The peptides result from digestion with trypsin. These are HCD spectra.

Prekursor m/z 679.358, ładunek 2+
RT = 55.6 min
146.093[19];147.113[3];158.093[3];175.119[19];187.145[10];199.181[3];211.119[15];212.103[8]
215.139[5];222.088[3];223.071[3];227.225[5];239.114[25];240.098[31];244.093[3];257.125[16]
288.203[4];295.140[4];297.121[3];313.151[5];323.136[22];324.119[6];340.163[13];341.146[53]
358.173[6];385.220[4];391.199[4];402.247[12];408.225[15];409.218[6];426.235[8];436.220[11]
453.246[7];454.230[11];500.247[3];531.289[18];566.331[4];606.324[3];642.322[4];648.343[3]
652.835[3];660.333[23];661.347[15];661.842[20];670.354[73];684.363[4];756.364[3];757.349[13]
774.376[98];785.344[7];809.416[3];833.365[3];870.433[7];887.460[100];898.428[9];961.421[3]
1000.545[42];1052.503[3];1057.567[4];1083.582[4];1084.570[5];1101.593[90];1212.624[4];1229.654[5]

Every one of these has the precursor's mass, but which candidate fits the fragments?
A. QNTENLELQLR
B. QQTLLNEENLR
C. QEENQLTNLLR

Choose B, QQTLLNEENLR.

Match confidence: secure, 99%
Explained peaks:
158.093	y_1-NH3
175.119	y_1
187.145	internal TL-CO
215.139	internal TL
239.114	b_2-H2O
240.098	b_2-NH3
244.093	internal NE
257.125	b_2
288.203	y_2
340.163	b_3-H2O
341.146	b_3-NH3
358.173	b_3
385.220	y_3-NH3
402.247	y_3
453.246	b_4-H2O
454.230	b_4-NH3
531.289	y_4
566.331	b_5-H2O
606.324	y_10-H2O++
642.322	y_5-H2O
660.333	y_5
670.354	prec-H2O++
756.364	y_6-H2O
757.349	y_6-NH3
774.376	y_6
809.416	b_7-H2O
870.433	y_7-NH3
887.460	y_7
1000.545	y_8
1052.503	b_9-H2O
1083.582	y_9-H2O
1084.570	y_9-NH3
1101.593	y_9
1212.624	y_10-NH3
1229.654	y_10